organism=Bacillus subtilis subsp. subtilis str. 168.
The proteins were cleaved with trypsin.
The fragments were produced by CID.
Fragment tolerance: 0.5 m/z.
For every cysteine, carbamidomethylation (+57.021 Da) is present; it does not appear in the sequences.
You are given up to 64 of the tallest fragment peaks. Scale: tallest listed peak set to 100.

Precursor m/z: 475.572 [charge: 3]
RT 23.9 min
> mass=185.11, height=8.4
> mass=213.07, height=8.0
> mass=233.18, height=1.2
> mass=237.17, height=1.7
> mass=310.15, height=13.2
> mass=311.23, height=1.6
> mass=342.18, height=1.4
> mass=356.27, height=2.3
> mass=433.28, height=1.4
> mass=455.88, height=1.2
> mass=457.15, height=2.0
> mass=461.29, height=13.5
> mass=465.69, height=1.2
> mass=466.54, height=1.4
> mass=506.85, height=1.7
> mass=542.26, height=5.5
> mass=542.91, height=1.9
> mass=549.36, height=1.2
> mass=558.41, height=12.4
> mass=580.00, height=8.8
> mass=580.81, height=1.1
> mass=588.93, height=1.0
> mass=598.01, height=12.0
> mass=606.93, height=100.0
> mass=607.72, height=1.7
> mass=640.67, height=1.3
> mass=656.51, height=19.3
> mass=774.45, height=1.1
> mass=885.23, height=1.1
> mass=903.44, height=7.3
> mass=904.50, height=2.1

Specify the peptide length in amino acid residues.
12 residues long.

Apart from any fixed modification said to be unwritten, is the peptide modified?
None to report.

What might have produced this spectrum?
IVEATTHFTDYK
Chance of being right: 99%

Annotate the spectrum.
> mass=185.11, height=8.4 [a2]
> mass=213.07, height=8.0 [unassigned]
> mass=233.18, height=1.2 [unassigned]
> mass=237.17, height=1.7 [unassigned]
> mass=310.15, height=13.2 [y2]
> mass=311.23, height=1.6 [unassigned]
> mass=342.18, height=1.4 [unassigned]
> mass=356.27, height=2.3 [unassigned]
> mass=433.28, height=1.4 [unassigned]
> mass=455.88, height=1.2 [unassigned]
> mass=457.15, height=2.0 [unassigned]
> mass=461.29, height=13.5 [unassigned]
> mass=465.69, height=1.2 [unassigned]
> mass=466.54, height=1.4 [unassigned]
> mass=506.85, height=1.7 [unassigned]
> mass=542.26, height=5.5 [y9++]
> mass=542.91, height=1.9 [unassigned]
> mass=549.36, height=1.2 [unassigned]
> mass=558.41, height=12.4 [b10++]
> mass=580.00, height=8.8 [unassigned]
> mass=580.81, height=1.1 [unassigned]
> mass=588.93, height=1.0 [unassigned]
> mass=598.01, height=12.0 [y10-H2O++]
> mass=606.93, height=100.0 [y10++]
> mass=607.72, height=1.7 [unassigned]
> mass=640.67, height=1.3 [unassigned]
> mass=656.51, height=19.3 [y11++]
> mass=774.45, height=1.1 [unassigned]
> mass=885.23, height=1.1 [unassigned]
> mass=903.44, height=7.3 [unassigned]
> mass=904.50, height=2.1 [unassigned]

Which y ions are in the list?
y2, y9, y10 and y11.

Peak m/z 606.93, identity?
Peak at m/z 606.93, assigned y10++: the last 10 residues (EATTHFTDYK), charge 2+.

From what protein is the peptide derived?
Pyridoxal 5'-phosphate synthase subunit PdxS (pdxS, P37527), residues 251 to 262.

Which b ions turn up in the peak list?
b10.